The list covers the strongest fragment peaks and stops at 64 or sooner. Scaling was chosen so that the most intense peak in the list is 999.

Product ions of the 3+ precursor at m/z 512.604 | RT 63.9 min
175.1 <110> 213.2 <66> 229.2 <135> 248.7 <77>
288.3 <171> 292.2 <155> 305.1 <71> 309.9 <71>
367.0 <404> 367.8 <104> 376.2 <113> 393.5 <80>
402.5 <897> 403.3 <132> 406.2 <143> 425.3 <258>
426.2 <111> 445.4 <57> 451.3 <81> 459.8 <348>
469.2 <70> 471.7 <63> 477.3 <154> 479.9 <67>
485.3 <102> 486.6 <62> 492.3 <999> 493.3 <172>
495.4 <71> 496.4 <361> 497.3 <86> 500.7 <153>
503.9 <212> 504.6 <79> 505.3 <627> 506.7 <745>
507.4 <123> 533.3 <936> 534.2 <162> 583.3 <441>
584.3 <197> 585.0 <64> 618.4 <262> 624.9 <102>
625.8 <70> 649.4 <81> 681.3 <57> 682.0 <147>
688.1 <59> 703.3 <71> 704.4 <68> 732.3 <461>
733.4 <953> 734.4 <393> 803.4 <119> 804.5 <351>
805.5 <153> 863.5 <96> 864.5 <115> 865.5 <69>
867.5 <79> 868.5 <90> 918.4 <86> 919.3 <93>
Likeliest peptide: [+304.2071]-TVLDAC[+45.9877]SAHIR
How sure: secure, 99%
Lower-ranked matches: none close
Modifications: a TMTpro tag on the N-terminus and methylthio (MMTS) blocking on C6 | Molecular formula: C58[13C]7H111N17[15N]2O19S2 | Calculated monoisotopic mass: 1534.7921 Da | Matched intensity: 61% | Species: Homo sapiens | Precursor neutral mass: 1534.790 Da | Order not shown by the fragments: none
Peak annotations:
175.1,y1
213.2,y3++
248.7,y4++
288.3,y2
292.2,y5++
367.0,y6++
402.5,y7++ or b5++
406.2,b1
425.3,y3
459.8,y8++
477.3,a2 or b6++
496.4,y4
497.3,y4 isotope
505.3,b2
506.7,precursor-H2O+++
583.3,y5
584.3,y5 isotope
618.4,b3
624.9,b9++
681.3,b10++
732.3,y6
733.4,b4
734.4,b4 isotope
803.4,y7
804.5,b5
805.5,b5 isotope
918.4,y8

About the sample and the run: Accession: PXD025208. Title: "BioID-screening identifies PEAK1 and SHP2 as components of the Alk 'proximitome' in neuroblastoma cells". The sample under study is from Homo sapiens. Experimental condition: strain: neuroblastoma cell line expressing inducible ALK-BirA*; material: cells; extract: streptavidin pull-down of biotinylated proteins. The digest was prepared with trypsin. Instrument used: Orbitrap Fusion Lumos. Fragmentation used: CID. MS2 resolution: low (0.5 m/z tolerance).